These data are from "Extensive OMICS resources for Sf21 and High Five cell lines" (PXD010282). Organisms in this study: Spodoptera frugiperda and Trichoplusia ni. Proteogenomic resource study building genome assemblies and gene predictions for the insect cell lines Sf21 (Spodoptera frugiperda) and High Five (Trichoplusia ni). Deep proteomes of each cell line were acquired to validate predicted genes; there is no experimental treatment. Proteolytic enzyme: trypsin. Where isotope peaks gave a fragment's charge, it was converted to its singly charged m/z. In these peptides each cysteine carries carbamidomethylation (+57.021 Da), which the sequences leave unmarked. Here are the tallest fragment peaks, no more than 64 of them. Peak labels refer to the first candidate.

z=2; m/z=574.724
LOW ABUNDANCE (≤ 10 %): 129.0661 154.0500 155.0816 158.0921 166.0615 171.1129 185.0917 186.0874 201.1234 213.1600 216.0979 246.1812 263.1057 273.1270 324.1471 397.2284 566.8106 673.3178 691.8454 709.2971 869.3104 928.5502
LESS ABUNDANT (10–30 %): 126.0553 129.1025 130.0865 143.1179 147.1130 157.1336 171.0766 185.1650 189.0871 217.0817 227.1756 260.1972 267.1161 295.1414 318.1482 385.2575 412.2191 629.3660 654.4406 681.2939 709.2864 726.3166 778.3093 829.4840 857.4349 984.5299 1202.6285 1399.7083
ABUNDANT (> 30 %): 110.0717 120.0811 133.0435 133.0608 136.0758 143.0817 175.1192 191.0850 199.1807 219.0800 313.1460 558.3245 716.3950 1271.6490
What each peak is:
y1: 133.06
b6: 709.29
b7: 869.31
y2-17: 263.11
a1: 133.04
a6: 681.29
imm(H): 110.07
imm(F): 120.08
Assignment: CPWHGACFN
Estimated probability: 0.40
Other candidates: none of these (0.60)
Measured neutral mass: 1147.433 Da